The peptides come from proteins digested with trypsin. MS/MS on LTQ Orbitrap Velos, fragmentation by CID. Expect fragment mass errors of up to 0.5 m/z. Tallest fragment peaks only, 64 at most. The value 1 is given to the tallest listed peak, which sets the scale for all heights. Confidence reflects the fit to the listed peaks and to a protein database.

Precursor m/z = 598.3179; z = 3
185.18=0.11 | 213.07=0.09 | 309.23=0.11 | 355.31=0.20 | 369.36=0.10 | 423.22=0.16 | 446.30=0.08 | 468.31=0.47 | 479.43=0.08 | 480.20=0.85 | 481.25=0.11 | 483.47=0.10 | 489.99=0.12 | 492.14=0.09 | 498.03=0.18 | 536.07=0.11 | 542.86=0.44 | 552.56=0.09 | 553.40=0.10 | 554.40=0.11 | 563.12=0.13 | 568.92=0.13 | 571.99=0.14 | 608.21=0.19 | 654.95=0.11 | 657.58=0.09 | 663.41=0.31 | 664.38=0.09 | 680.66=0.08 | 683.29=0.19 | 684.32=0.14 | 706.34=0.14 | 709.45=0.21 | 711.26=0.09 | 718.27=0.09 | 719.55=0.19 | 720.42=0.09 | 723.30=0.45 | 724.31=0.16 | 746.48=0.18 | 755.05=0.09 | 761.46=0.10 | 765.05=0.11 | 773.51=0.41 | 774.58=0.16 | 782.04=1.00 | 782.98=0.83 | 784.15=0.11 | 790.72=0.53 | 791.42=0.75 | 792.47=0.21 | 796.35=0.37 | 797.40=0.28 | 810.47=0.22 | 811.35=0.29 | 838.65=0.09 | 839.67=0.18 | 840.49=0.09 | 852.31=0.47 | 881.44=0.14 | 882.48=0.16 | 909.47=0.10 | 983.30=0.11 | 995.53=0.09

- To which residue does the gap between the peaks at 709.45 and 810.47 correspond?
  The spacing of 101.02 matches threonine (T), whose residue mass is 101.05.

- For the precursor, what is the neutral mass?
  Mass (neutral) 1791.932 Da, computed as (m/z − 1.00728) × 3.

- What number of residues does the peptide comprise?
  16 residues in total.

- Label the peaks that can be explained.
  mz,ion
185.18,a2
213.07,b2
309.23,y2
355.31,b4 or b7²⁺
423.22,y3
468.31,b5
480.20,y4
481.25,y4 iso1
492.14,y8²⁺
542.86,y9²⁺
553.40,a6
608.21,y5
657.58,b12²⁺
663.41,y11²⁺
706.34,y6-NH3
709.45,b7
723.30,y6
724.31,y6 iso1
782.04,y14-H2O²⁺
790.72,y14²⁺
810.47,b8
852.31,y7

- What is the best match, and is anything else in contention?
  VIAALLQTMEDQGNQR[Label:13C(6)]
Estimated confidence: high

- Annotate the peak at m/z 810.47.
  The m/z 810.47 peak is b8, meaning the first 8 residues (VIAALLQT), charge 1+.

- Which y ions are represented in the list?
  y2, y3, y4, y5, y6, y7, y8, y9, y11 and y14.

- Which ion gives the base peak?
  The peak at m/z 782.04 is the ion y14-H2O²⁺, which here means the last 14 residues (AALLQTMEDQGNQR), charge 2+ after loss of water.